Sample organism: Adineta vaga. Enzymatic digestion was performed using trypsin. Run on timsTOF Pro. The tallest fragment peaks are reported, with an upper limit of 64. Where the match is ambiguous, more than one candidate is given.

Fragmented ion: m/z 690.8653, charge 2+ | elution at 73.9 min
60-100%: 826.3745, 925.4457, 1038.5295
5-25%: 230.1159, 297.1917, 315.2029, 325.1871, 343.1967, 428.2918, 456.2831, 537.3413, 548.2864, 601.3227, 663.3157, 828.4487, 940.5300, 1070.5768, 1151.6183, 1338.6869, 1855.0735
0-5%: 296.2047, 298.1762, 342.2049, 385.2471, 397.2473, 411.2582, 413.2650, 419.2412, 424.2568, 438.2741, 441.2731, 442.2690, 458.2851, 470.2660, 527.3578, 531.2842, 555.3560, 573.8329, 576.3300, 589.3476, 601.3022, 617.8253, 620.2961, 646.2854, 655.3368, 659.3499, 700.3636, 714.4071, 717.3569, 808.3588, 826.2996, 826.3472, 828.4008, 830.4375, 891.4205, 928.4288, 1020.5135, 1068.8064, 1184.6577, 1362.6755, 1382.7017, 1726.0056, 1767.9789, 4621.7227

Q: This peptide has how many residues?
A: Residue count: 12.

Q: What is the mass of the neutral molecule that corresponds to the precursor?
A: M = (m/z − 1.00728) × 2 = 1379.716 Da.

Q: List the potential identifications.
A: {"GATLLVYDELMR": 0.99}

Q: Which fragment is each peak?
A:
mz,ion
230.1159,b3
315.2029,a4
325.1871,b4-H2O
343.1967,b4
419.2412,y3
438.2741,b5-H2O
456.2831,b5
527.3578,a6
537.3413,b6-H2O
548.2864,y4
555.3560,b6
617.8253,y10-H2O^2
646.2854,y5-NH3
663.3157,y5
808.3588,y6-H2O
826.3745,y6
925.4457,y7
1020.5135,y8-H2O
1038.5295,y8
1151.6183,y9

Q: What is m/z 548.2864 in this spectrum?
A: The m/z 548.2864 peak is y4, meaning the last 4 residues (ELMR), charge 1+.

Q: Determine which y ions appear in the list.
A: y3, y4, y5, y6, y7, y8 and y9.

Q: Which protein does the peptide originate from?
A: Histone deacetylase domain-containing protein (EDS130_LOCUS12321, A0A814D9H1, Adineta ricciae), residues 432 to 443; the same sequence is also encoded elsewhere (other genes: 7).